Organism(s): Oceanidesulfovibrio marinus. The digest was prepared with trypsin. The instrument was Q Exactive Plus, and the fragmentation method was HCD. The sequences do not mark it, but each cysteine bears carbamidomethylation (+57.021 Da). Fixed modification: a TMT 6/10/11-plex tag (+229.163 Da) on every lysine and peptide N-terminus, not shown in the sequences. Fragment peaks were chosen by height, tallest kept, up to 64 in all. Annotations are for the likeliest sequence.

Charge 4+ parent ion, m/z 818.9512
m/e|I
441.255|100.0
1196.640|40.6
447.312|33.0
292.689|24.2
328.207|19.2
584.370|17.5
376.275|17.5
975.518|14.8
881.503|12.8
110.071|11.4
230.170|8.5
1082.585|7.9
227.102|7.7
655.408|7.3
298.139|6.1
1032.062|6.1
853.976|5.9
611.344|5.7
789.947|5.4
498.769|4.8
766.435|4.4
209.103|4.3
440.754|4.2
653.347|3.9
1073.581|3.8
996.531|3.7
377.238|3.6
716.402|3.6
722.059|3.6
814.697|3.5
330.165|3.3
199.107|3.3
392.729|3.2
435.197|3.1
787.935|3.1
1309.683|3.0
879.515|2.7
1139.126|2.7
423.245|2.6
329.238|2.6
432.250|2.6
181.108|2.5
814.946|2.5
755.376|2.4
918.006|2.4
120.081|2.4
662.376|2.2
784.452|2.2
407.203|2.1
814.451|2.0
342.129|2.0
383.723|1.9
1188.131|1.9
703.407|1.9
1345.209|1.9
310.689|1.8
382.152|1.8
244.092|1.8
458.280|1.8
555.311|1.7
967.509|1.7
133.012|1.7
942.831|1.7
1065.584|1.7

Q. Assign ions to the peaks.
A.
ion	m/z
y1	376.275
y2	447.312
y3	584.370
y3²⁺	292.689
y4	655.408
y4²⁺	328.207
y5	784.452
y5²⁺	392.729
y6	881.503
y6²⁺	441.255
y7	996.531
y7²⁺	498.769
y8²⁺	555.311
y10²⁺	662.376
b1	377.238
b3	653.347
b4	766.435
b5	879.515
b7	1065.584
b8²⁺	611.344
b11²⁺	789.947
b12²⁺	853.976
b13²⁺	918.006
b14²⁺	975.518
b15²⁺	1032.062
b16²⁺	1082.585
b17²⁺	1139.126
b18²⁺	1196.640
b20²⁺	1309.683
b21²⁺	1345.209
b22³⁺	942.831
y5-H2O²⁺	383.723
y6-H2O²⁺	432.250
b16-H2O²⁺	1073.581
b18-NH3²⁺	1188.131
p-H2O⁴⁺	814.451
p-NH3⁴⁺	814.697
internal AH-CO	181.108
internal PE-CO	199.107
internal AH	209.103
internal PE	227.102
internal QD	244.092
internal PEA	298.139
internal DLT	330.165
internal DPE	342.129
internal PEAH	435.197
imm(H)	110.071
imm(F)	120.081
whole tag	230.170
p-NH3⁴⁺ M+1	814.946

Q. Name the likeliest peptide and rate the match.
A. FFELLGERPLFQQDLTLDPEAHAK
How sure: very high

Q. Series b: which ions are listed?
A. b1, b3, b4, b5, b7, b8, b11, b12, b13, b14, b15, b16, b17, b18, b20, b21 and b22.

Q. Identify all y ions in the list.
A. y1, y2, y3, y4, y5, y6, y7, y8 and y10.